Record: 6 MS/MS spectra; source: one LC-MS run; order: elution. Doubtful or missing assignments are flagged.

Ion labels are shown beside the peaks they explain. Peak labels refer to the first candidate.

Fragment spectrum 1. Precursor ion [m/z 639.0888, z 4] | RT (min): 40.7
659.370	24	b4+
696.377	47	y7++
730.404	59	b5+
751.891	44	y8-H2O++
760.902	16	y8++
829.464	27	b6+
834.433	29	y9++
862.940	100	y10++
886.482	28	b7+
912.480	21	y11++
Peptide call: [+229.1629]-VDQSAVGFEY[+79.9663]QGK[+229.1629]TEK[+229.1629] [90%]

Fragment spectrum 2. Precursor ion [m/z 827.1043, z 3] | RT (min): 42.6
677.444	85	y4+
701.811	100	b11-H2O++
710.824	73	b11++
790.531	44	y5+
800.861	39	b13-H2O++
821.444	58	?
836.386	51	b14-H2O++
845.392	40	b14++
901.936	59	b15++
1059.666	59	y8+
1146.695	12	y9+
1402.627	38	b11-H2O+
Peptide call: [+229.1629]-SGRDY[+79.9663]STVSASPTALSTLK[+229.1629] [55%]

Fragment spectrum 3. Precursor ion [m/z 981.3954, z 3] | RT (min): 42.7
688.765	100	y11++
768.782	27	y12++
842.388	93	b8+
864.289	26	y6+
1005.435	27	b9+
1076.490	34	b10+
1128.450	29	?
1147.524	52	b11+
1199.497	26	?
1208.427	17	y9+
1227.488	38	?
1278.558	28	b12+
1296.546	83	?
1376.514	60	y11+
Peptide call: [+229.1629]-DGGGPGGDYAAMGAC[+57.0215]PASEQGY[+79.9663]EEMR [90%]

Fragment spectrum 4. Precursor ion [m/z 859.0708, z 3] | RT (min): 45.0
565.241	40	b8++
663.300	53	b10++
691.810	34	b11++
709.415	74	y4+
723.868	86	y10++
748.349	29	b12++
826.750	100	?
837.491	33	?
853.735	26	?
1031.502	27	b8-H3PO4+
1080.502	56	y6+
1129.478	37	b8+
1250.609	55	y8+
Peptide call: [+229.1629]-RSDSAS[+79.9663]SEPVGIY[+79.9663]QGFEK[+229.1629] [30%] or [+229.1629]-RSDS[+79.9663]ASSEPVGIY[+79.9663]QGFEK[+229.1629] [25%] or [+229.1629]-RS[+79.9663]DSASSEPVGIY[+79.9663]QGFEK[+229.1629] [25%] or [+229.1629]-RSDSASS[+79.9663]EPVGIY[+79.9663]QGFEK[+229.1629] [5%]
Positional isomers that this scan does not fully resolve.

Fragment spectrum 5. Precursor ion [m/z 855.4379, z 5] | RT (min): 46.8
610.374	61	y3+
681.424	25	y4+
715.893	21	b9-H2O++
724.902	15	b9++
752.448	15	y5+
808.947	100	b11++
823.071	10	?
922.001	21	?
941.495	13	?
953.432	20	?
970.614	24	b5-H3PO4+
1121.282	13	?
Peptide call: [+229.1629]-AK[+229.1629]TQT[+79.9663]PPVSPAPQPTEERLPSSPVY[+79.9663]EDAASFK[+229.1629] [20%] or [+229.1629]-AK[+229.1629]TQT[+79.9663]PPVSPAPQPTEERLPSS[+79.9663]PVYEDAASFK[+229.1629] [10%] or [+229.1629]-AK[+229.1629]TQTPPVS[+79.9663]PAPQPTEERLPSSPVY[+79.9663]EDAASFK[+229.1629] [10%] or [+229.1629]-AK[+229.1629]T[+79.9663]QTPPVSPAPQPTEERLPSSPVY[+79.9663]EDAASFK[+229.1629] [5%]
Positional isomers that this scan does not fully resolve.

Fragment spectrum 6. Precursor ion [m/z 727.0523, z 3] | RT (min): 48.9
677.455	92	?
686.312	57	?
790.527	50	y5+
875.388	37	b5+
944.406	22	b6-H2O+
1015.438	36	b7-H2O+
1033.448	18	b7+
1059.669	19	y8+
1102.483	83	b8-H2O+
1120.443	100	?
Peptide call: [+229.1629]-DY[+79.9663]STVSASPTALSTLK[+229.1629] [90%]

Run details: The sample was prepared from Homo sapiens. The study compares four ROS1 tyrosine kinase inhibitors in a ROS1-fusion-positive lung cancer cell line to explain why lorlatinib is more potent in cells. Cells were treated for 3 h with 100 nM of each inhibitor or DMSO, and phosphotyrosine peptides from all conditions were multiplexed with TMT 11-plex labels for quantitative phosphoproteomics and differential network analysis. Cell lysates digested; phosphotyrosine peptides enriched by anti-pY immunoaffinity (PTMScan), TMT 11-plex labelled with DMSO bulk calibrator channel, pooled, IMAC-enriched, spiked with retention-time peptides; LC-MS/MS on Q Exactive. Enzyme: trypsin. Acquisition was done on Q Exactive.